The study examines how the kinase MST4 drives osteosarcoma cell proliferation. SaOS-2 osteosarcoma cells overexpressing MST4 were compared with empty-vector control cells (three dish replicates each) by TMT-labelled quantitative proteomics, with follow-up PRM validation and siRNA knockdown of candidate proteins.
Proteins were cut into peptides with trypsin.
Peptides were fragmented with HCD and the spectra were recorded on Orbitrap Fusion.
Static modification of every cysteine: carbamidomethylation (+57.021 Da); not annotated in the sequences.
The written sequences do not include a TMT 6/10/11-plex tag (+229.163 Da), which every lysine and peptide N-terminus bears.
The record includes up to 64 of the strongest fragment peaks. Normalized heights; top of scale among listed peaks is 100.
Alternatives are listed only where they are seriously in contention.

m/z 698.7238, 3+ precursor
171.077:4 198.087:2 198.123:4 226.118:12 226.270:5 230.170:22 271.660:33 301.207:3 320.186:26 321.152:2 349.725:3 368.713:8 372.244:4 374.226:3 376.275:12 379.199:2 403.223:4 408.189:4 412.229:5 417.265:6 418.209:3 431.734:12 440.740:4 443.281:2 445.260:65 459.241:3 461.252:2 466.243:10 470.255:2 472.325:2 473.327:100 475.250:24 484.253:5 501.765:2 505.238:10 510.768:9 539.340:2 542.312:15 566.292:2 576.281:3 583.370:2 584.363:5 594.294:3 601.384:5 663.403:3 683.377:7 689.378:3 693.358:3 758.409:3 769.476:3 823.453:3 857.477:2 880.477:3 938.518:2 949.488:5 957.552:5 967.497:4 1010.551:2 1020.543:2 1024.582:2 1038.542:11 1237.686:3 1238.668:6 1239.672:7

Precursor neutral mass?
From (m/z − 1.00728) × 3 we get 2093.150 Da.

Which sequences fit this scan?
SGAPPPSGSAVSTAPQPK (confidence 0.99)

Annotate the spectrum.
198.12 -> int(PQ-28) | 226.12 -> int(PQ) | 230.17 -> intact tag | 349.73 -> y4^2 | 374.23 -> b2 | 376.28 -> y1 | 379.20 -> int(PPPS) | 417.27 -> a3 | 445.26 -> b3 | 473.33 -> y2 | 542.31 -> b4 | 584.36 -> y3-17 | 601.38 -> y3 | 769.48 -> y5 | 823.45 -> b7 | 880.48 -> b8 | 949.49 -> b9-18 | 957.55 -> y7 | 967.50 -> b9 | 1010.55 -> a10 | 1020.54 -> b10-18 | 1038.54 -> b10

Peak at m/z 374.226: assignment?
The m/z 374.226 peak is b2, meaning the first 2 residues (SG), charge 1+.

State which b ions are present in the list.
b2, b3, b4, b7, b8, b9 and b10.